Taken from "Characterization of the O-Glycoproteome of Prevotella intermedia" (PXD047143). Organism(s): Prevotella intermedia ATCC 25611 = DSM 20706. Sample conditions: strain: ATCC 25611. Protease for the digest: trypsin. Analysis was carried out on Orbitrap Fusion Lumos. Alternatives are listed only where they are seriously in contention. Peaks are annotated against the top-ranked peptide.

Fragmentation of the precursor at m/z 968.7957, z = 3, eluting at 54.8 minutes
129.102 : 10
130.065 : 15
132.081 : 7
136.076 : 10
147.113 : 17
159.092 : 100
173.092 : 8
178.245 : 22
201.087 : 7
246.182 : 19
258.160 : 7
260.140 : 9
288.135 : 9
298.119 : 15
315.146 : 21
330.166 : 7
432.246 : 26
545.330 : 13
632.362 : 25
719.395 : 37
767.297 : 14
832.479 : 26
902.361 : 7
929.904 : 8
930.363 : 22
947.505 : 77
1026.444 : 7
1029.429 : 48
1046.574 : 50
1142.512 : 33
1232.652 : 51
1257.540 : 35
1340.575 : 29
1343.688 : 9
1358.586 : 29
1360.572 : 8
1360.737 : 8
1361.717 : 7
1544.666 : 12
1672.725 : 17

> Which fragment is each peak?
159.092 = Imm-W, 947.505 = y9+, 1232.652 = y11+, 1046.574 = y10+, 1029.429 = b9+, 719.395 = y7+, 1257.540 = b11+, 1142.512 = b10+, 1358.586 = b12+, 1340.575 = b12-H2O+, 432.246 = y4+, 832.479 = y8+, 632.362 = y6+, 930.363 = b8+, 315.146 = internal WQ, 246.182 = y2+, 147.113 = y1+, 1672.725 = b14+, 767.297 = b7+, 545.330 = y5+, 1544.666 = b13+, 129.102 = y1-H2O+, 136.076 = Imm-Y, 1343.688 = y12-NH3+, 288.135 = internal TW, 260.140 = internal TW-CO, 173.092 = a2+, 929.904 = b15++, 330.166 = internal LDT, 902.361 = a8+, 201.087 = b2+

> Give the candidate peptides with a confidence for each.
AENEADHYVLDTWQWVDLSSLGEVK
Confidence: 99%
Other possibilities: -

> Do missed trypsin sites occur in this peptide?
Zero.